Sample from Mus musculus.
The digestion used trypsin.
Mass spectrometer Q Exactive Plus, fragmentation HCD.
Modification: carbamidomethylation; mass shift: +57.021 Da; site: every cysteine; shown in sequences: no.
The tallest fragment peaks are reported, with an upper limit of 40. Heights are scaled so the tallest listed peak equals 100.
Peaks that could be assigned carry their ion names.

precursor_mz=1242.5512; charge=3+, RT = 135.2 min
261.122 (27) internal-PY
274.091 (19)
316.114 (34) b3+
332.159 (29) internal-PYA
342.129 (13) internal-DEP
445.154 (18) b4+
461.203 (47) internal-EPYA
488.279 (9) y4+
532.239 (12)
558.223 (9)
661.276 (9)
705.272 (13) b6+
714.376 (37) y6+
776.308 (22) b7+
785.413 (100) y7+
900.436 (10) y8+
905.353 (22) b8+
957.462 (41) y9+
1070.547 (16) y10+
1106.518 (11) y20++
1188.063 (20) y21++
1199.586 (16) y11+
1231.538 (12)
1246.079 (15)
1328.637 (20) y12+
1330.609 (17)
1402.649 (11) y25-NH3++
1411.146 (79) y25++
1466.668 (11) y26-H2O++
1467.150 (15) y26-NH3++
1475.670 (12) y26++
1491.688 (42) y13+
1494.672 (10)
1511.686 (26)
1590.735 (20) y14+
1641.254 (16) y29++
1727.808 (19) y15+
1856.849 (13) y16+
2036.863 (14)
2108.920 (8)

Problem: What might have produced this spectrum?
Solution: {"AEDEPYAEPYADYGGLQEHVYEEIGDAPELEAR": "near certain, 99%"}

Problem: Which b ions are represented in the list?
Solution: b3, b4, b6, b7 and b8.

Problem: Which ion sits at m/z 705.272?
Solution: The peak at m/z 705.272 is assigned to b6+, which represents the first 6 residues (AEDEPY), charge 1+.

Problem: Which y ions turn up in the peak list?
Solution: y4, y6, y7, y8, y9, y10, y11, y12, y13, y14, y15, y16, y20, y21, y25, y26 and y29.

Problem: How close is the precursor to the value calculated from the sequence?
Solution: Using the theoretical m/z of 1242.5516, one obtains an error of -0.3 ppm.